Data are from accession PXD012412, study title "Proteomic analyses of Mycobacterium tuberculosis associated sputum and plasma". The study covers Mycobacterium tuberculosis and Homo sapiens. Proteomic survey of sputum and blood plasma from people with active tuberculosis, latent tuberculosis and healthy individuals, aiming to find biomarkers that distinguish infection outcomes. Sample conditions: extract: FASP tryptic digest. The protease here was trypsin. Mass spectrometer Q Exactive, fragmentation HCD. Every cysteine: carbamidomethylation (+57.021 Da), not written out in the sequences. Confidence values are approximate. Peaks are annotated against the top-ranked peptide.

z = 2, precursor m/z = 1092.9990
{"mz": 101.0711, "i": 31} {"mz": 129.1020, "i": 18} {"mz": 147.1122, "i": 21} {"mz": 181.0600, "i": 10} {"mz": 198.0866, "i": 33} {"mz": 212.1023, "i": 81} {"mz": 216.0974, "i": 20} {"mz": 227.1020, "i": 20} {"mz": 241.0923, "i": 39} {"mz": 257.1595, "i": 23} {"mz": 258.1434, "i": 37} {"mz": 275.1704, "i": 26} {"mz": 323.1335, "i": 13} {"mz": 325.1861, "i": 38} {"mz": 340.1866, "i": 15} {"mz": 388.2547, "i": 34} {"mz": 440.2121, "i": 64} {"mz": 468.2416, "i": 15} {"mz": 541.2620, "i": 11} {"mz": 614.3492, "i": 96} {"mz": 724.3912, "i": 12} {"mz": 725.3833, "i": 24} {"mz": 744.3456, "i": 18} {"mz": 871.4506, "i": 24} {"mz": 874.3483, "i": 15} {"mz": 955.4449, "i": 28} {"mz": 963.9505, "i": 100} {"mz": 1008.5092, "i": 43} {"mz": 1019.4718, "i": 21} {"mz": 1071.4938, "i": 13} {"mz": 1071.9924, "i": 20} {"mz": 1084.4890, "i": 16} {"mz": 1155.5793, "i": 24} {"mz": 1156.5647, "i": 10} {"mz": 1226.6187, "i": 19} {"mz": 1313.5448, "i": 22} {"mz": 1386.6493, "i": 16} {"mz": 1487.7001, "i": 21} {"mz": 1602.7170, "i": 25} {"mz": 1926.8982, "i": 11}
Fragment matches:
y1: 147.1122
y2: 275.1704
y3: 388.2547
y5: 614.3492
y7: 871.4506
y8: 1008.5092
y9: 1155.5793
y10: 1226.6187
y11: 1386.6493
y12: 1487.7001
y12^2: 744.3456
y13: 1602.7170
y16: 1926.8982
y16^2: 963.9505
y1-H2O: 129.1020
y2-H2O: 257.1595
y2-NH3: 258.1434
y6-H2O: 724.3912
y6-NH3: 725.3833
y16-NH3^2: 955.4449
y17-NH3^2: 1019.4718
b2-H2O: 241.0923
precursor-NH3^2: 1084.4890
int PN: 212.1023
int PE: 227.1020
int PNL: 325.1861
int PEL: 340.1866
int PNLD: 440.2121
int QPEL: 468.2416
int PNLDT: 541.2620
immonium Q: 101.0711
Match: [Carbamyl]-SQPNLDTCAFHEQPELQK [0.90]
Mods: carbamylation on the N-terminus; Formula: C92H141N27O33S; Error: -3.3 ppm; Share of listed intensity explained: 86%; Backbone bonds with an ion: 12 of 17; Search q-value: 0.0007; Neutral mass: 2183.983 Da